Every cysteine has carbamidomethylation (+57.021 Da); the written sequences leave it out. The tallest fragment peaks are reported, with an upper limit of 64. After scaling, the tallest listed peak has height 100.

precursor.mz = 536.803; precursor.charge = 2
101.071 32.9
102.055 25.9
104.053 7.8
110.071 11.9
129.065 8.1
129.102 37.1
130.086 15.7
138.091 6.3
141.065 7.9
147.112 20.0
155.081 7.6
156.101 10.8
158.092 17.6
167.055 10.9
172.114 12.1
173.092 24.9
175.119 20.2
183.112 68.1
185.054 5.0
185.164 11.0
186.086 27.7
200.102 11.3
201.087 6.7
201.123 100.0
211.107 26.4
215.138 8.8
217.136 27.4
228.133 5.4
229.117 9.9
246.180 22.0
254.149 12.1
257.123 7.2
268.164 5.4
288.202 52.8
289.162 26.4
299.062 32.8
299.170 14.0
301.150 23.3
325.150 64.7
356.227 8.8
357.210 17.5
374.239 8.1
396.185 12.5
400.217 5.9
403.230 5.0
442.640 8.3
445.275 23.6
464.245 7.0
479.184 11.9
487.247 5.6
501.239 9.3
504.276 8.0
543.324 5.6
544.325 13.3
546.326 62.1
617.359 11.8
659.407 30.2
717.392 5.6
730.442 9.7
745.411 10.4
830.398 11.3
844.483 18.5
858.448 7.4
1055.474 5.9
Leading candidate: EVNAITAQVK (confidence 99%)
Molecular formula: C46H81N13O16
Bond coverage: 8 of 9
Stretches of unproven order: E1-V2
Fragment annotation: 101.071 = immonium Q, 102.055 = a1, 129.102 = y1-H2O, 130.086 = y1-NH3, 147.112 = y1, 201.123 = a2, 211.107 = b2-H2O, 229.117 = b2, 246.180 = y2, 299.170 = int NAI, 301.150 = int TAQ, 325.150 = b3-H2O, 356.227 = y3-H2O, 357.210 = y3-NH3, 374.239 = y3, 396.185 = b4-H2O, 400.217 = int NAIT, 445.275 = y4, 546.326 = y5, 659.407 = y6, 730.442 = y7, 844.483 = y8

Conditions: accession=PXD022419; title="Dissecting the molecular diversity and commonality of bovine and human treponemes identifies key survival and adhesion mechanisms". Conditions of this sample: material: cell pellet. The digestion used trypsin. The instrument used was Q Exactive.